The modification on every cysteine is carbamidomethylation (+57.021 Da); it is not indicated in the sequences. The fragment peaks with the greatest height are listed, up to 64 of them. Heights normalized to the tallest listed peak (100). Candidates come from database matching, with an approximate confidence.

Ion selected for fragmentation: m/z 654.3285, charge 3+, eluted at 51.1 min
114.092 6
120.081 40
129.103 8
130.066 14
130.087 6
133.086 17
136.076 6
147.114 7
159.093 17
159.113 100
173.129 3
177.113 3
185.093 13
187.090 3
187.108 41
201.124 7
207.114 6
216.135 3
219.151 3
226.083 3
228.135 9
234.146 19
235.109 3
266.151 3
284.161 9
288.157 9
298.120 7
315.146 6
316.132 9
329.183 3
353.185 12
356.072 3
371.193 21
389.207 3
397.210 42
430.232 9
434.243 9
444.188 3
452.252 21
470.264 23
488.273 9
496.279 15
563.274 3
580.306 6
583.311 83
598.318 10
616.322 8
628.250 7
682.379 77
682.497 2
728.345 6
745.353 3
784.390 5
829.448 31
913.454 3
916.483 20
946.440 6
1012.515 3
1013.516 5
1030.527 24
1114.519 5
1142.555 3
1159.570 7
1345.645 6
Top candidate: SVTTVQWENSFVSVYSK
Confidence: almost certain, 99%
Intensity explained: 81%; Bond coverage: 15 of 16; Species: Homo sapiens; Precursor neutral mass: 1959.964 Da
Ions assigned:
m/z 147.114: y1
m/z 234.146: y2
m/z 397.210: y3
m/z 496.279: y4
m/z 583.311: y5
m/z 682.379: y6
m/z 829.448: y7
m/z 916.483: y8
m/z 1030.527: y9
m/z 1159.570: y10
m/z 1345.645: y11
m/z 187.108: b2
m/z 288.157: b3
m/z 389.207: b4
m/z 488.273: b5
m/z 129.103: y1-H2O
m/z 130.087: y1-NH3
m/z 216.135: y2-H2O
m/z 1012.515: y9-H2O
m/z 728.345: y12-H2O²⁺
m/z 371.193: b4-H2O
m/z 470.264: b5-H2O
m/z 598.318: b6-H2O
m/z 913.454: b8-H2O
m/z 1114.519: b10-H2O
m/z 159.113: a2
m/z 173.129: int. VT-CO
m/z 201.124: int. VT
m/z 207.114: int. SF-CO
m/z 228.135: int. VQ
m/z 235.109: int. SF
m/z 298.120: int. WE-H2O
m/z 315.146: int. QW
m/z 316.132: int. WE
m/z 329.183: int. TVQ
m/z 430.232: int. TTVQ
m/z 444.188: int. QWE
m/z 120.081: immonium F
m/z 136.076: immonium Y
m/z 159.093: immonium W

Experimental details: Species of origin: Homo sapiens. Digestion of the proteins employed trypsin. Fragmentation was done with HCD.